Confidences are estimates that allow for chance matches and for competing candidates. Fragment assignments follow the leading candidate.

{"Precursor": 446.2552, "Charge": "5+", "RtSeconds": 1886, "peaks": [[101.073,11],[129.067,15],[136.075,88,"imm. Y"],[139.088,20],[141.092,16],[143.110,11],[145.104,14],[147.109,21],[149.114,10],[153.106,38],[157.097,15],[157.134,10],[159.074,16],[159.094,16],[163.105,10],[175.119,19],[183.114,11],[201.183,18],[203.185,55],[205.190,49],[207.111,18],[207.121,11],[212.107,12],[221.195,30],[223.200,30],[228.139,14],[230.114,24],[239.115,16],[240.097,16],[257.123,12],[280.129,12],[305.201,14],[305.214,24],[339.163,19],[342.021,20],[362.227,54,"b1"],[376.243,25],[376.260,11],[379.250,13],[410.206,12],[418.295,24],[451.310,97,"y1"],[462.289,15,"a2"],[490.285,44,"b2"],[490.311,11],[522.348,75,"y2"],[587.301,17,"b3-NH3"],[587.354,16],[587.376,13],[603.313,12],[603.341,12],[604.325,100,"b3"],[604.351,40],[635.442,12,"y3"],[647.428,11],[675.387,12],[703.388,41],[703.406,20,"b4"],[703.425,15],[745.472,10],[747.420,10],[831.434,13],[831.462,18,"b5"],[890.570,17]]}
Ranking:
* (+304.21)-GQNVQQVAYATGALAK(+304.21) (99%)
Modified residues: an iTRAQ 8-plex tag on the N-terminus and an iTRAQ 8-plex tag on K16; Molecular formula: C84[13C]14H163N27[15N]2O29; Calculated monoisotopic mass: 2226.2582 Da; Share of listed intensity explained: 36%; From protein: Myosin-7 (MYH7, A0ABI7YM36); Residues: 414-429; Organism: Felis catus; Precursor neutral mass: 2226.240 Da

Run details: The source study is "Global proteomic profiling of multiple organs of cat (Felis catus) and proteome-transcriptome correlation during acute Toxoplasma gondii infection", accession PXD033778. Source organism: Felis catus. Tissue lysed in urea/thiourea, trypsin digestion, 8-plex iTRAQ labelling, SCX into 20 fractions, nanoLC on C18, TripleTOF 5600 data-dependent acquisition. Conditions of this sample: time: 7 days post-infection. Protease used: trypsin. Data acquired on TripleTOF 5600.